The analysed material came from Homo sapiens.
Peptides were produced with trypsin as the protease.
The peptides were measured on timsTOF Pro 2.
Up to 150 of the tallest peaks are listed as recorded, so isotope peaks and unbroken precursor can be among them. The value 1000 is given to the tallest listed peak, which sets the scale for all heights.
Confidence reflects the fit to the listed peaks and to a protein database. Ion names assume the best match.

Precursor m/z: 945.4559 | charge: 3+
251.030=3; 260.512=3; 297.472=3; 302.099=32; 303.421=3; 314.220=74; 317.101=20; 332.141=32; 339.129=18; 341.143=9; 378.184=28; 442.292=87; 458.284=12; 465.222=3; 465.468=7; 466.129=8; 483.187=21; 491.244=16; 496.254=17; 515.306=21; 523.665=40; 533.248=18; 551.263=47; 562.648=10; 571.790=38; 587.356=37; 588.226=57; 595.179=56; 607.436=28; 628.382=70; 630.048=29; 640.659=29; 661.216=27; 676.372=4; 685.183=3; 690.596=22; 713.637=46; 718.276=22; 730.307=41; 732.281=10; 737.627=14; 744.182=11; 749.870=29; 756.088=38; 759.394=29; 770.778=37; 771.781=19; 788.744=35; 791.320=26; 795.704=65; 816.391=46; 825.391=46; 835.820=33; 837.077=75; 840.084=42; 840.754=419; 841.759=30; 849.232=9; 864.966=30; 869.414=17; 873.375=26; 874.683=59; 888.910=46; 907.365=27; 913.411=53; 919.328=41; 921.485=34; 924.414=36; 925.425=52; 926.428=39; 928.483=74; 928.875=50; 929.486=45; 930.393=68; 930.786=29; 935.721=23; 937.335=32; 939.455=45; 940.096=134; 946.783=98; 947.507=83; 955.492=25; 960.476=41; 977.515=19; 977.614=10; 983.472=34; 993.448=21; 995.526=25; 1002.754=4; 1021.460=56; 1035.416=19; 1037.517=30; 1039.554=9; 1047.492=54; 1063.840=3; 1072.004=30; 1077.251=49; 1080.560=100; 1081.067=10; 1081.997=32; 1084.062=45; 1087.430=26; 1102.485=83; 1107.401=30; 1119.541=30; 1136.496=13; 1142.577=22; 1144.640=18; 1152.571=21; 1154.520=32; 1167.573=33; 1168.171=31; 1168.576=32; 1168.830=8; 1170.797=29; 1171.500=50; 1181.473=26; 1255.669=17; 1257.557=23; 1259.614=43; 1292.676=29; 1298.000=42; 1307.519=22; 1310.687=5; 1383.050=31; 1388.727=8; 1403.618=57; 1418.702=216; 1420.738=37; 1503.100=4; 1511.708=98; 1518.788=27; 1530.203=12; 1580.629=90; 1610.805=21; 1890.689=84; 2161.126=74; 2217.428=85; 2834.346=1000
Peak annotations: 1418.702 [y13], 1080.560 [y21++], 928.483 [y9], 588.226 [b7], 939.455 [parent-H2O+++], 929.486 [y9 13C], 1259.614 [y25++], 571.790 [y11++], 921.485 [y17++], 1167.573 [y23++], 1107.401 [b13], 759.394 [y14++], 1142.577 [y11], 483.187 [b6-H2O], 317.101 [b4], 1255.669 [y12], 1081.067 [y21++ 13C]
Peptide call: GSGDPSSSSSSGNPLVYLDVDAN[Deamidated]GKPLGR (40%)
Neutral mass: 2833.346 Da